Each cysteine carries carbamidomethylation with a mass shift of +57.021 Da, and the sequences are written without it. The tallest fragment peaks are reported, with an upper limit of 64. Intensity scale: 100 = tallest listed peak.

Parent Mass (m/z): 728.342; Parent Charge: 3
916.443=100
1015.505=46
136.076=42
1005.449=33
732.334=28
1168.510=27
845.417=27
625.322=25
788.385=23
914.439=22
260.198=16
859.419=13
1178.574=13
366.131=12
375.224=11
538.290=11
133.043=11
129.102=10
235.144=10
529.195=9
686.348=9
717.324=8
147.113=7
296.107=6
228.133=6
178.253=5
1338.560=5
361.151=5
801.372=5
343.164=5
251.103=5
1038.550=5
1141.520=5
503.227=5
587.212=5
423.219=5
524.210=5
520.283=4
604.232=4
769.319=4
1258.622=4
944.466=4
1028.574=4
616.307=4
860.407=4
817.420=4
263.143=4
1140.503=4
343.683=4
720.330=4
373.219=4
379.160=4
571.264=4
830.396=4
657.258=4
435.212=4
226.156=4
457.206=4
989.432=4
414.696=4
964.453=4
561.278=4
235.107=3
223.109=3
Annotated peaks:
* 129.102 = y1-18
* 133.043 = immonium C(cam)
* 136.076 = immonium Y
* 147.113 = y1
* 223.109 = int. YS-28
* 226.156 = b2
* 228.133 = int. NL
* 235.107 = int. AY
* 251.103 = int. YS
* 260.198 = y2
* 366.131 = int. SYD
* 375.224 = y3
* 379.160 = int. GAYS
* 414.696 = b8-17^2
* 503.227 = b9^2
* 520.283 = y4-18
* 529.195 = int. YSYD
* 538.290 = y4
* 625.322 = y5
* 732.334 = b7
* 788.385 = y6
* 817.420 = a8
* 845.417 = b8
* 859.419 = y7
* 916.443 = y8
* 1005.449 = b9
* 1015.505 = y9
* 1168.510 = b10
* 1178.574 = y10
Suggested sequence: KPYGDGNLCYVGAYSYDLK [confident, 99%]
Chemical formula: C99H143N23O31S
Calculated monoisotopic mass: 2182.0041 Da
Backbone bonds with an ion: 13 of 18
Order taken from the database: K1-P2, Y3-N7

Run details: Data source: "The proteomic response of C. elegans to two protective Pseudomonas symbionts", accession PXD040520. Sample organism: Caenorhabditis elegans. Sample conditions: material: whole body; genotype: wild type; treatment: Pseudomonas lurida MYb11; time: 12 h post L4 (young adult); medium: peptone-free medium plates. The protease here was trypsin. Measured on Orbitrap Fusion Lumos (HCD).